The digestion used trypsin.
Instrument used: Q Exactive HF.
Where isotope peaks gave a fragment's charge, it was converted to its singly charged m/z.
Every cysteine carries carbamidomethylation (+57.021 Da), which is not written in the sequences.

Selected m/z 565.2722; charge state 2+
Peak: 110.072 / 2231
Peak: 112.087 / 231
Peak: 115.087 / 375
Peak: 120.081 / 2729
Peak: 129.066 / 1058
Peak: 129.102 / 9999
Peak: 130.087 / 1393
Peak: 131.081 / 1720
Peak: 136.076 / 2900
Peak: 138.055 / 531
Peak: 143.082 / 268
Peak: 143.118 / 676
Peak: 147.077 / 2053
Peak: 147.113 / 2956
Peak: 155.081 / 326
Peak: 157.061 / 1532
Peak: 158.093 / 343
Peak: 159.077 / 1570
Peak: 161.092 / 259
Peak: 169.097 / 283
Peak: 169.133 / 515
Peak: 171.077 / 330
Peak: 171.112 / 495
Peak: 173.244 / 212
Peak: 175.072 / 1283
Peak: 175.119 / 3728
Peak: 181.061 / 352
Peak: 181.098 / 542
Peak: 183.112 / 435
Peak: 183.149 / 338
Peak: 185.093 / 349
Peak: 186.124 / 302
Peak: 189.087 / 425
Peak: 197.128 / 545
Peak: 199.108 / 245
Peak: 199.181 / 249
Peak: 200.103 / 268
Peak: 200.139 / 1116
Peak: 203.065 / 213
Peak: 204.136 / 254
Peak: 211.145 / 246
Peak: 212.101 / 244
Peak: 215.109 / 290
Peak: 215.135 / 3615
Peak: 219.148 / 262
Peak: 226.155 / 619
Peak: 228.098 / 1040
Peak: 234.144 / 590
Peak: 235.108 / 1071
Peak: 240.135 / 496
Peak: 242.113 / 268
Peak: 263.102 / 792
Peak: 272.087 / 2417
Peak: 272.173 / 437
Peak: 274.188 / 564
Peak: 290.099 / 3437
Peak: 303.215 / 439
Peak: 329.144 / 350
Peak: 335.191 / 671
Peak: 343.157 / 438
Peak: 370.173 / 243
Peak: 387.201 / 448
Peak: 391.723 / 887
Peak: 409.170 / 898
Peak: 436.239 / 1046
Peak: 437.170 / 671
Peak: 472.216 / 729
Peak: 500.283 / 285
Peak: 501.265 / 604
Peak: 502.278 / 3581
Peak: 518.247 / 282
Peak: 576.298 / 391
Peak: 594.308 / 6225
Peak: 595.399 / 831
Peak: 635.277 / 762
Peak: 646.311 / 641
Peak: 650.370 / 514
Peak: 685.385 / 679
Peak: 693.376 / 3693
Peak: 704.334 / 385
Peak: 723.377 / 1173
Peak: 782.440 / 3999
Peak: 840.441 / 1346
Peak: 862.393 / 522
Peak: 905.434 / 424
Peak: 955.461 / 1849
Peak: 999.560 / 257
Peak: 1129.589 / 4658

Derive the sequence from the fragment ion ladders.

The precursor, m/z 565.2722 with charge state 2+, has neutral mass 1128.530 Da.

y ions in order from the C-terminus, measured from water plus a proton (19.018):
y1 147.113: +128.095 = K
y2 234.144: +87.031 = S
y3 335.191: +101.047 = T
y4 436.239: +101.048 = T
y6 594.308: +158.069 = a gap consistent with A + S, or G + T
y7 693.376: +99.068 = V
y8 840.441: +147.065 = F
y9 955.461: +115.020 = D
What is left from the last y ion to MH+: 174.08 = tentatively S + S

For the b series, read from the N-terminus and start from a proton (1.007):
b2 175.072: +174.065 = tentatively S + S
b3 290.099: +115.027 = D
b4 437.170: +147.071 = F

These singly charged ions give only part of the sequence: {174.065}DFV{158.069}TTSK.

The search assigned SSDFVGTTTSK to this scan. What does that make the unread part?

174.065: SS, 174.064 by calculation
158.069: GT, 158.069 by calculation
Calculated mass 1128.530 Da; observed 1128.530 Da.

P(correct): 0.99
Fragment annotation:
  120.081 Imm-F
  129.102 y1-H2O
  130.087 y1-NH3
  147.077 a2
  147.113 y1
  157.061 b2-H2O
  175.072 b2
  234.144 y2
  272.087 b3-H2O
  290.099 b3
  335.191 y3
  409.170 a4
  436.239 y4
  437.170 b4
  576.298 y6-H2O
  594.308 y6
  693.376 y7
  840.441 y8
  955.461 y9